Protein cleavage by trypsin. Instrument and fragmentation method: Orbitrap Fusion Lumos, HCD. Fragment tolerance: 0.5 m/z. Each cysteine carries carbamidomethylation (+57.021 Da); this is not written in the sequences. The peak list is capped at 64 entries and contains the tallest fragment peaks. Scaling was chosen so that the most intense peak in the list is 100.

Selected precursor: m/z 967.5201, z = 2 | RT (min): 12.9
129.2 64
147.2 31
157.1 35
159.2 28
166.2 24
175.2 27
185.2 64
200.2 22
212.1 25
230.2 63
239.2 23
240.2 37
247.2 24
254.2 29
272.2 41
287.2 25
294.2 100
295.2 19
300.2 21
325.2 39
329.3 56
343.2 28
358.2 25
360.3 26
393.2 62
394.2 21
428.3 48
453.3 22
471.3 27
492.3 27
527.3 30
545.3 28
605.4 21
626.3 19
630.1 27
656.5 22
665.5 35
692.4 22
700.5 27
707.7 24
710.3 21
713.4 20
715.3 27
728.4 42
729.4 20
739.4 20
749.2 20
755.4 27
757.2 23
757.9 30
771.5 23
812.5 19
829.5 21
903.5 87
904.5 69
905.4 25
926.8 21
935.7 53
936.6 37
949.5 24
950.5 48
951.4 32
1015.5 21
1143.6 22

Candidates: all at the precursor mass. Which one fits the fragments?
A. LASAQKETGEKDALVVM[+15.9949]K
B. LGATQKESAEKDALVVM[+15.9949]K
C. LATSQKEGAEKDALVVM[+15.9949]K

Choice A, LASAQKETGEKDALVVM[+15.9949]K.

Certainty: near certain, 99%
Peak labels: 147.2: y1, 294.2: y2, 393.2: y3, 492.3: y4, 605.4: y5, 185.2: b2, 272.2: b3, 343.2: b4, 471.3: b5, 728.4: b7, 829.5: b8, 1015.5: b10, 1143.6: b11, 630.1: b12++, 665.5: b13++, 771.5: b15++, 129.2: y1-H2O, 254.2: b3-H2O, 325.2: b4-H2O, 453.3: b5-H2O, 710.3: b7-H2O, 812.5: b8-NH3, 157.1: a2, 394.2: y3 M+1, 729.4: b7 M+1